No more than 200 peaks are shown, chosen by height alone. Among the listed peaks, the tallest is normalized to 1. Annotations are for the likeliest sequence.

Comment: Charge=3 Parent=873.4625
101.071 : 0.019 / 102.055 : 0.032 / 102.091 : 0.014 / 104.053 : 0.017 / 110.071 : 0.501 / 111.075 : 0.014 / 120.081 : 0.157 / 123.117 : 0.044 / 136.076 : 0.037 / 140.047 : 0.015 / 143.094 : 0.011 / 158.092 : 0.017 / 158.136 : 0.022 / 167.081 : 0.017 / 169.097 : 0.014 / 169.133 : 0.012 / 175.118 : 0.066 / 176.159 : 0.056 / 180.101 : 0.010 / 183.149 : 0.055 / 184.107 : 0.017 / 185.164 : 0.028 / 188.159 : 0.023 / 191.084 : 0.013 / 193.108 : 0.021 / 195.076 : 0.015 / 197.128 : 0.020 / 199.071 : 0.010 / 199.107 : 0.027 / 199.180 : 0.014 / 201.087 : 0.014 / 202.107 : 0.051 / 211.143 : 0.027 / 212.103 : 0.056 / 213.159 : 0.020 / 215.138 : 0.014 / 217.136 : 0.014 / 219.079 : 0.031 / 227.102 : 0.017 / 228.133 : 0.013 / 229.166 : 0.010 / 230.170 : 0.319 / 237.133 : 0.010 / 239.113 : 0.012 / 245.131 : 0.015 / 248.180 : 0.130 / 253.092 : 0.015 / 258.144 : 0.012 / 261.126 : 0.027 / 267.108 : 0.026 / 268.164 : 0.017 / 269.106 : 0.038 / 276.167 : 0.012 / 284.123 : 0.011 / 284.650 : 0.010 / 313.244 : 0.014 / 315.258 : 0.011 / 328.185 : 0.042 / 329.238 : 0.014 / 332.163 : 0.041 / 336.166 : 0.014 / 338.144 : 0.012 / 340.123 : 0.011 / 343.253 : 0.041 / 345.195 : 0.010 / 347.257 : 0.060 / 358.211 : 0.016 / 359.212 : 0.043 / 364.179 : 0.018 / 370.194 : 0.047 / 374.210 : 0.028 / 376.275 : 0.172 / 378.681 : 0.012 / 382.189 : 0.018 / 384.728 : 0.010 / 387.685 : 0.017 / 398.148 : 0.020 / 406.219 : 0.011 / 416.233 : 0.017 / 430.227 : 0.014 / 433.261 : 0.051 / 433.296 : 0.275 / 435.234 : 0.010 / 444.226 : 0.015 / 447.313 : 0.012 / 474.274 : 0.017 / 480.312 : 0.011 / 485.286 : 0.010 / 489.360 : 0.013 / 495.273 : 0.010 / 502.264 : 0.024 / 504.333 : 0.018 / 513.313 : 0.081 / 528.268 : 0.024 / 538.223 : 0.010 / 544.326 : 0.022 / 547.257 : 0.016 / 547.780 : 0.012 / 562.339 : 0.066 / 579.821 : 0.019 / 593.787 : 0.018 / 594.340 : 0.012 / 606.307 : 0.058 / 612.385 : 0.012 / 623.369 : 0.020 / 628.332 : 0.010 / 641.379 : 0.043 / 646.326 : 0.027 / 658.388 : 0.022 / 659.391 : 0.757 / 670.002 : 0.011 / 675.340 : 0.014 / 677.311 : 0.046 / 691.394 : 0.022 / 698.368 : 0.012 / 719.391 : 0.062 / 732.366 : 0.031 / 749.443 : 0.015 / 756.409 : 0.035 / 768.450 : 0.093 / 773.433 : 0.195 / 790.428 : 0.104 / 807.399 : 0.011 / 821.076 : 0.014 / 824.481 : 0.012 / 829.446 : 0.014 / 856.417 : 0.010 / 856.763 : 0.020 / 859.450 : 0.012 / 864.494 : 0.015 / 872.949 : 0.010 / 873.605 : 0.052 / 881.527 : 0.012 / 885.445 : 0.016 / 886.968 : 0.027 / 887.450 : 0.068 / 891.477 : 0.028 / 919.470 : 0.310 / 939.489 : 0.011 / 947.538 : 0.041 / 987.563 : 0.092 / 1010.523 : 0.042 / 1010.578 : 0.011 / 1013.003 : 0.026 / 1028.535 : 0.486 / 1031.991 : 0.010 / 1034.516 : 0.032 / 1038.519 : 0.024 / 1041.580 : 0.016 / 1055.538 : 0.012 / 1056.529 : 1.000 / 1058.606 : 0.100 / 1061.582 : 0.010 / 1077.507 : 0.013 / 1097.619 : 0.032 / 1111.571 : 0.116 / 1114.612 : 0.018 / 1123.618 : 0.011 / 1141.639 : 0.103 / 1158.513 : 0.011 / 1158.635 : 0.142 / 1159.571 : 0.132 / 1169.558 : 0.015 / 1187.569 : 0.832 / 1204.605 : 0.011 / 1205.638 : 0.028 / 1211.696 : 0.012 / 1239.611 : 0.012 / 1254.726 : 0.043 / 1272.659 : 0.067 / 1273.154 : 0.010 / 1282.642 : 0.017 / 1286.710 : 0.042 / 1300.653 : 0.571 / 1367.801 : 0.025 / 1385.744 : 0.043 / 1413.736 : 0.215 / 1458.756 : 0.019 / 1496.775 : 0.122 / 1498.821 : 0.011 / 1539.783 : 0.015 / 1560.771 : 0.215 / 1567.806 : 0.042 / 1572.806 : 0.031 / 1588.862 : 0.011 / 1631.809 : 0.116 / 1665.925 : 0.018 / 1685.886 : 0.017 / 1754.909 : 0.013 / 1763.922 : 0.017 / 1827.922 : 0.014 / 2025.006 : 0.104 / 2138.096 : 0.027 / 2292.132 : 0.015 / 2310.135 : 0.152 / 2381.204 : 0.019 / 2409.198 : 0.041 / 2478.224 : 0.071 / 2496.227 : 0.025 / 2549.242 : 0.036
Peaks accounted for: 376.275 y1 +K[TMT6plex], 433.296 y2 +G, 562.339 y3 +E, 659.391 y4 +P, 773.433 y5 +N, 987.563 y7 +LT, 1058.606 y8 +A, 1205.638 y9 +M[Oxidation], 359.212 b1 +[TMT6plex]-E, 416.233 b2 +G, 606.307 b3 +W[Trp->Kynurenin], 719.391 b4 +L, 790.428 b5 +A, 919.470 b6 +E, 1056.529 b7 +H, 1187.569 b8 +M, 1300.653 b9 +L, 1413.736 b10 +I, 1560.771 b11 +M[Oxidation], 1631.809 b12 +A, 544.326 y3-H2O, 641.379 y4-H2O, 756.409 y5-NH3, 485.286 y7-H2O^2+, 1041.580 y8-NH3, 1141.639 y9-CH4SO, 1254.726 y10-CH4SO, 1367.801 y11-CH4SO, 1038.519 b7-H2O, 1169.558 b8-H2O, 1282.642 b9-H2O, 698.368 b10-H2O^2+, 1496.775 b11-CH4SO, 1567.806 b12-CH4SO, 807.399 b12-H2O^2+, 1827.922 b14-H2O, 691.394 a4, 891.477 a6, 1028.535 a7, 1159.571 a8, 1272.659 a9, 1385.744 a10, 184.107 int(NP-CO), 191.084 int(M[Oxidation]A-CO), 197.128 int(LT-H2O), 199.107 int(PE-CO), 201.087 int(AE), 212.103 int(NP), 215.138 int(LT), 217.136 int(ML-CO), 219.079 int(M[Oxidation]A), 227.102 int(PE), 239.113 int(EH-CO), 245.131 int(ML), 261.126 int(IM[Oxidation]), 267.108 int(EH), 269.106 int(HM), 284.123 int(PEG), 332.163 int(IM[Oxidation]A), 338.144 int(AEH), 374.210 int(LIM[Oxidation]), 382.189 int(HML), 398.148 int(EHM), 495.273 int(HMLI), 102.055 Imm-E, 104.053 Imm-M, 110.071 Imm-H, 230.170 tag ion, 111.075 Imm-H 13C
Ranked matches: {"[TMT6plex]-EGW[Trp->Kynurenin]LAEHMLIM[Oxidation]ALTNPEGK[TMT6plex]": 0.90}
Mods: a TMT 6/10/11-plex tag on the N-terminus, oxidation to kynurenine on W3, oxidation on M11 and a TMT 6/10/11-plex tag on K19
Chemical formula: C110[13C]8H190N26[15N]2O34S2
Calculated mass: 2617.3650 Da
Backbone bonds with an ion: 17 of 18
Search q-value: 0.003
Protein match: phosphoenolpyruvate carboxykinase (GTP) (NEMVEDRAFT_v1g103590, A7S418)
Neutral mass: 2617.366 Da
Residues the ladder does not order: L13-T14

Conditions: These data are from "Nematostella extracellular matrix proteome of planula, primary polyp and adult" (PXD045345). The sample derives from Nematostella vectensis. The sample: material: decellularized mesoglea (extracellular matrix). The enzyme used for digestion was trypsin. The measurements were made on Q Exactive.